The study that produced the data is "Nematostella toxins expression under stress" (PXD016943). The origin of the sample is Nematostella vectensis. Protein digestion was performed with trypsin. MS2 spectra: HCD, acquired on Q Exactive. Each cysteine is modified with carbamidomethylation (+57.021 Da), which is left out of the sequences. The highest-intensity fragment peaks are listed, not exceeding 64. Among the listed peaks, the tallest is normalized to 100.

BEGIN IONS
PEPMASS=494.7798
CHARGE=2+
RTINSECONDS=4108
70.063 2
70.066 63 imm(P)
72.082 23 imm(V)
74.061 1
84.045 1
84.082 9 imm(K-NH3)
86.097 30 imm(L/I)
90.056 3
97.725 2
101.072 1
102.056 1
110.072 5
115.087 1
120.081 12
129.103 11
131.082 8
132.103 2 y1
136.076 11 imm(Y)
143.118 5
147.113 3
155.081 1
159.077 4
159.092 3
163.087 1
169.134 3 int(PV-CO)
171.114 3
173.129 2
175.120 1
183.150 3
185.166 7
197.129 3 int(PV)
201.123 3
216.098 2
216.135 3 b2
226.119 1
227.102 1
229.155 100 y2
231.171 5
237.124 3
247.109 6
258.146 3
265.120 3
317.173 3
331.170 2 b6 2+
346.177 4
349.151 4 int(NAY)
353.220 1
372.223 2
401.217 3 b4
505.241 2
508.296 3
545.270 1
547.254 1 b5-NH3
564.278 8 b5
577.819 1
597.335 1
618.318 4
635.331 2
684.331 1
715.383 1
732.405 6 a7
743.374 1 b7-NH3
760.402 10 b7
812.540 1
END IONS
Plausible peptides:
1. SKNAYPVPL (98%)
Modified residues: none | Formula: C46H73N11O13 | Matched intensity: 67% | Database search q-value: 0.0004 | Cleavage: one end was not made by the enzyme | Residues whose order the peaks leave open: S1-K2, N3-A4